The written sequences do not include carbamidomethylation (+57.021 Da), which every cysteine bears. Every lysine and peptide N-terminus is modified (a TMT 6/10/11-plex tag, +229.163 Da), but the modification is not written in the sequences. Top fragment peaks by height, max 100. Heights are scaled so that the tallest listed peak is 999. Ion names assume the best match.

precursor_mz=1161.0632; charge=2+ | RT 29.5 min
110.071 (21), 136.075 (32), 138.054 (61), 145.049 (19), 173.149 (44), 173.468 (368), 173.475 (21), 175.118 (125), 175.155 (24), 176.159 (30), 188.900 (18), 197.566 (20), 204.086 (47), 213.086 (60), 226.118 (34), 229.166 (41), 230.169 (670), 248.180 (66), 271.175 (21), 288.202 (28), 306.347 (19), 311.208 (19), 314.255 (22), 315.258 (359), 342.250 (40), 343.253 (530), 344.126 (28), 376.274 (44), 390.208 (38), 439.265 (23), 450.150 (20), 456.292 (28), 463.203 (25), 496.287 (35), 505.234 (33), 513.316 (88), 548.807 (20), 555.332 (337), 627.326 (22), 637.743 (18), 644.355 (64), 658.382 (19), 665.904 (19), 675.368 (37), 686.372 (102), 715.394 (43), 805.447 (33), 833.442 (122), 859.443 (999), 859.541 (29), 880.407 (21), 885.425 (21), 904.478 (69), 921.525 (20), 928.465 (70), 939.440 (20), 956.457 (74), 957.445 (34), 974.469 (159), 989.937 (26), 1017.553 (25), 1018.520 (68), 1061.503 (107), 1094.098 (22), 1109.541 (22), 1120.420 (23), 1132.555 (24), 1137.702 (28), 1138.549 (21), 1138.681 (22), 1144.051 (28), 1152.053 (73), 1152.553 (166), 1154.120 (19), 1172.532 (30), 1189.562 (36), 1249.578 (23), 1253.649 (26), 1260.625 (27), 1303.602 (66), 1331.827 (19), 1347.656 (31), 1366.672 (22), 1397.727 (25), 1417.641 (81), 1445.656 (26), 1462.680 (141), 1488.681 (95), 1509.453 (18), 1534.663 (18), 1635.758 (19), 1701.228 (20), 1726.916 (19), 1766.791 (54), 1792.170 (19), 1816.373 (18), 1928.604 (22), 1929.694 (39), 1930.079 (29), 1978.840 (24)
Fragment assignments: 175.118 y1, 213.086 internal PD, 226.118 internal GPA, 230.169 tag ion, 271.175 y2-NH3, 288.202 y2, 315.258 a1, 343.253 b1, 344.126 internal PDM, 439.265 y4-NH3, 456.292 y4, 496.287 y5-NH3, 513.316 y5, 555.332 b3, 627.326 y6-NH3, 644.355 y6, 658.382 a4, 686.372 b4, 715.394 y7, 805.447 a5, 833.442 b5, 859.443 y9, 904.478 b6, 956.457 y10-H2O, 957.445 y10-NH3, 974.469 y10, 989.937 y19 2+, 1018.520 b7, 1061.503 y11, 1132.555 b8, 1152.053 parent-H2O 2+, 1152.553 parent-NH3 2+, 1172.532 y12-NH3, 1189.562 y12, 1260.625 b9, 1303.602 y13, 1347.656 b10, 1417.641 y14, 1445.656 b11-NH3, 1462.680 b11, 1488.681 y15, 1635.758 y16, 1766.791 y17
Call: LPDMFANNQSN[+0.9840]GSAMGPALR
Certainty: 99%
PTMs: deamidation on N11 | Calculated monoisotopic mass: 2320.1143 Da | Precursor mass error: -1.1 ppm | Intensity explained: 73% | Cleavages seen: 16 of 19 | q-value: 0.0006 | Protein match: Protein transport protein SEC24 (CTHT_0048450, G0SB06) | Order taken from the database: P2-D3, G12-S13, P17-A18

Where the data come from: Species: Thermochaetoides thermophila. Sample details: strain: CGMCC 3.17990; material: mycelium; medium: CCM medium; time: 3 days growth; temperature: 30, 50 and 55 °C mixed in one TMT set; fraction: 9. Protease used: trypsin. Note that the data were acquired on Q Exactive Plus with HCD fragmentation.